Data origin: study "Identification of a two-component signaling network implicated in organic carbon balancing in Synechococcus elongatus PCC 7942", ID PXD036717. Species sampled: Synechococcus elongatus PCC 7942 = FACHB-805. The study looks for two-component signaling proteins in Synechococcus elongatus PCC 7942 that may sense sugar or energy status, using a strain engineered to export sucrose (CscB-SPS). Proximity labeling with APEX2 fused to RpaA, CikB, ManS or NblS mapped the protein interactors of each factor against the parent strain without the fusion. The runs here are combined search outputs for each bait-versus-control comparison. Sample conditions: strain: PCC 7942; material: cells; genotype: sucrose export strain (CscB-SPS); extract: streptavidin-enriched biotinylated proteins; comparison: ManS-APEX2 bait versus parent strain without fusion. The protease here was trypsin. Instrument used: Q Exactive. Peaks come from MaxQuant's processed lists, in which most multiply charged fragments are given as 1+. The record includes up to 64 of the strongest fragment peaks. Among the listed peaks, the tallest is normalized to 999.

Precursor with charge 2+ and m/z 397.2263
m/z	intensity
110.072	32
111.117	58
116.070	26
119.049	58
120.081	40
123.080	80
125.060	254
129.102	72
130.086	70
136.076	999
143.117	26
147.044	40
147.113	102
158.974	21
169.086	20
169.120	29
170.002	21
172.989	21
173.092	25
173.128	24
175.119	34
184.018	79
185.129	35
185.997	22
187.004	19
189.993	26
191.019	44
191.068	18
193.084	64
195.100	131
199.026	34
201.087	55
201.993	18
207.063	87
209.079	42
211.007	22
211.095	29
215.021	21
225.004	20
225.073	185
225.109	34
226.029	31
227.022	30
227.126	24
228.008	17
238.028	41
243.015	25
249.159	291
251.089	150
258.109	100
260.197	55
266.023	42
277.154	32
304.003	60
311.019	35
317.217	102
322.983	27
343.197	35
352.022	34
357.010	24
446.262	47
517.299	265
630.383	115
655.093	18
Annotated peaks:
m/z 147.11: y1 +K
m/z 260.20: y2 +L
m/z 317.22: y3 +G
m/z 446.26: y4 +E
m/z 517.30: y5 +A
m/z 630.38: y6 +L
m/z 277.15: b2 +YL
m/z 129.10: y1-H2O
m/z 130.09: y1-NH3
m/z 249.16: a2
m/z 173.09: internal AE-CO
m/z 185.13: internal LA
m/z 201.09: internal AE
m/z 258.11: internal AEG
m/z 136.08: imm(Y)
Assignment: YLAEGLK
Est. probability: 0.99
Mods: none
Elemental formula: C37H60N8O11
Precursor error: -0.1 ppm
Matched intensity: 51%
Residues whose order the peaks leave open: none